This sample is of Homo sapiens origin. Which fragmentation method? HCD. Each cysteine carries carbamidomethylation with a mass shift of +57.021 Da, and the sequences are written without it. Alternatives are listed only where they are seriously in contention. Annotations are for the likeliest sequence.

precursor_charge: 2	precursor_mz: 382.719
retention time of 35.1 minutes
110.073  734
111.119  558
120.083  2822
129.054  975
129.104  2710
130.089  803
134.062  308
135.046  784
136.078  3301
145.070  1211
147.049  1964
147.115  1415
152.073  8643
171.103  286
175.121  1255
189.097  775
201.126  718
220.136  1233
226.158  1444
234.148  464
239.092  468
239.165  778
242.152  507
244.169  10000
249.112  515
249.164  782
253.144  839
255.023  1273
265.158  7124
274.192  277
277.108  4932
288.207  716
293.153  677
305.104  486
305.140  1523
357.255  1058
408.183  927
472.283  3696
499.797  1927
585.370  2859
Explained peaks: y(1) +K at 147.115; y(2) +P at 244.169; y(3) +I at 357.255; y(4) +D at 472.283; y(5) +L at 585.370; y(1)-H2O at 129.104; y(1)-NH3 at 130.089; y(2)-H2O at 226.158; immonium H at 110.073
Candidate: (+42.01)-HLDIPK
How sure: 99%
PTMs: acetylation on the N-terminus
Observed mass: 763.423 Da